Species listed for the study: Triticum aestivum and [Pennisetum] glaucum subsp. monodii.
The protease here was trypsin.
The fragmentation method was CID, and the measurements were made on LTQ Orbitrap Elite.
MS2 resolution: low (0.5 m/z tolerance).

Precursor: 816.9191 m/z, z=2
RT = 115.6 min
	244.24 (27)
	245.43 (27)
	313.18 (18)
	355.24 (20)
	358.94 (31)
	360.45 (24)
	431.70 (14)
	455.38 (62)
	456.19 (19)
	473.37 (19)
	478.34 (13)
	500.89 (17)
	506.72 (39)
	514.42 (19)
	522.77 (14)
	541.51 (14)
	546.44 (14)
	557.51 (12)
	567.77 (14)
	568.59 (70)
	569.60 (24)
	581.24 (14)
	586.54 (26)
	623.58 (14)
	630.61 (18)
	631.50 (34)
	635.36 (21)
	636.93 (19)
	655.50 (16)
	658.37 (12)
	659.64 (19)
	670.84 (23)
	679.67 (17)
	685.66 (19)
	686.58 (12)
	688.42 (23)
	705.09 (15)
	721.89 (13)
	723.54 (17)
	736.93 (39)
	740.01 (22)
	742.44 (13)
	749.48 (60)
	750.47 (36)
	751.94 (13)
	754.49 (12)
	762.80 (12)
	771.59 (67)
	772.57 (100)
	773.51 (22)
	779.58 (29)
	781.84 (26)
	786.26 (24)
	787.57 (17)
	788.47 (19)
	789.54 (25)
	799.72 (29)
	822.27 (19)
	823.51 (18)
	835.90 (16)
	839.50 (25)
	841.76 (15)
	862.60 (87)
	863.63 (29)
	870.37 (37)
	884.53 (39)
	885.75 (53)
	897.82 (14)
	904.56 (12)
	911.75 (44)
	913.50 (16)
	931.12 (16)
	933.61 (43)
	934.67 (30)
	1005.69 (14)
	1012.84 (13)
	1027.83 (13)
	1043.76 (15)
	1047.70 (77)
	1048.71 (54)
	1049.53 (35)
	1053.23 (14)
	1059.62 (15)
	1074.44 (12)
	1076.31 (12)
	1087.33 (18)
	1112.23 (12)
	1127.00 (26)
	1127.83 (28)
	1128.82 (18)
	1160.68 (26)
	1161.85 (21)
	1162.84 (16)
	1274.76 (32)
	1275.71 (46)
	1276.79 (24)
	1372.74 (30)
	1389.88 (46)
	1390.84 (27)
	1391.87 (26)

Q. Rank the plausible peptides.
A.
* (pyro)-QFLTLNALNEFDPK	99%

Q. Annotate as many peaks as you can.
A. 862.60 y7, 1047.70 y9, 771.59 b7, 455.38 b4-H2O, 749.48 y6, 1048.71 y9 isotope, 1389.88 b12, 933.61 y8, 884.53 b8, 750.47 y6 isotope, 631.50 y11++, 1274.76 b11, 1372.74 b12-NH3, 934.67 y8 isotope, 863.63 y7 isotope, 1127.83 b10, 1390.84 b12 isotope, 244.24 y2, 1160.68 y10, 586.54 b5, 635.36 y5, 1161.85 y10 isotope, 355.24 b3-NH3, 473.37 b4, 456.19 b4-H2O isotope, 1128.82 b10 isotope, 754.49 b7-NH3